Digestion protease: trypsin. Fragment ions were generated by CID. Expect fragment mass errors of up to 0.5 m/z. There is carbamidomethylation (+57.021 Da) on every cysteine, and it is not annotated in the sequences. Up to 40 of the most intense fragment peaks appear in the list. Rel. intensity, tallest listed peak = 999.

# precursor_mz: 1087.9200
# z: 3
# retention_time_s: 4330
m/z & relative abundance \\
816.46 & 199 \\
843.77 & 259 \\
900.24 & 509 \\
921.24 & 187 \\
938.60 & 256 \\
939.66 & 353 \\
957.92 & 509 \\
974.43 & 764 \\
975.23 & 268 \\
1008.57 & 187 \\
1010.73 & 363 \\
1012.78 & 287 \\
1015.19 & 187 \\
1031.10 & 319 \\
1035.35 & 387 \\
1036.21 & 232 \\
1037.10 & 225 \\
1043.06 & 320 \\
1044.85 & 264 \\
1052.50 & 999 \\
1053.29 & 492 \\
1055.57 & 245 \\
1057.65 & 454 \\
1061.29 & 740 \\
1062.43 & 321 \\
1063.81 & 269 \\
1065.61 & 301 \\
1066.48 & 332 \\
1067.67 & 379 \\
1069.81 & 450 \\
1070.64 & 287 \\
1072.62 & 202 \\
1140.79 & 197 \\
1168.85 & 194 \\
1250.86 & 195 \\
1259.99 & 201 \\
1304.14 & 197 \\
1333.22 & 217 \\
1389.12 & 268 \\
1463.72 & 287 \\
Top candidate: KVADALAN(+0.98)AAGHLDDLPGALSALSDLHAHKLR, probability 0.35
Neutral mass: 3260.738 Da
What each peak is:
- 843.77: y16++
- 900.24: y17++
- 957.92: b20++ or y18++
- 1015.19: y19++
- 1168.85: y22++
- 1389.12: y27++
- 1463.72: b15